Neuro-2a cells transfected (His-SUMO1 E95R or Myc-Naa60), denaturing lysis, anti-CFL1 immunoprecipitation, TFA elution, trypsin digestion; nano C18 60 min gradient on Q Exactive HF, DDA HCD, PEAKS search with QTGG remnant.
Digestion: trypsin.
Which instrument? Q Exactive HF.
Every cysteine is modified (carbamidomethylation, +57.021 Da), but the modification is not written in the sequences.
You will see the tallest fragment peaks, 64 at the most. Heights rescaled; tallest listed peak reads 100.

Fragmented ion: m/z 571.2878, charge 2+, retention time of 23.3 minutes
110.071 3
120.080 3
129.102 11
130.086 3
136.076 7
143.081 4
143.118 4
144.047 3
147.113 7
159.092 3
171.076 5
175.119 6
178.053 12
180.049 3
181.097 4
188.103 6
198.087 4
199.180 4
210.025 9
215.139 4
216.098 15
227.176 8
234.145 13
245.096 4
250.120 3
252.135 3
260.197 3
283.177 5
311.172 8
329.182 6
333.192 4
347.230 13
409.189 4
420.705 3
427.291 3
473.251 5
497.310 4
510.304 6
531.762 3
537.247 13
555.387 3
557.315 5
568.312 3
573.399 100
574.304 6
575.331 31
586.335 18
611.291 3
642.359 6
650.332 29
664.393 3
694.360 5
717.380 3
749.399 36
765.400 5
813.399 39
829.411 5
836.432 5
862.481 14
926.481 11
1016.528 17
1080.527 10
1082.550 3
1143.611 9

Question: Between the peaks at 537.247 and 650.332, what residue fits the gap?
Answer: Gap 113.085: leucine or isoleucine (L/I), residue mass 113.084.

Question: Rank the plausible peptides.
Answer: NTLYLQM(+15.99)SR
Estimated confidence: almost certain, 99%

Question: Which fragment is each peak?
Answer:
m/z 813.399: y6
m/z 749.399: y6-CH4SO
m/z 650.332: y5
m/z 586.335: y5-CH4SO
m/z 216.098: b2
m/z 862.481: y7-CH4SO
m/z 537.247: y4
m/z 926.481: y7
m/z 311.172: b3-H2O
m/z 136.076: imm Y
m/z 188.103: a2
m/z 329.182: b3
m/z 175.119: y1
m/z 473.251: y4-CH4SO
m/z 198.087: b2-H2O
m/z 409.189: y3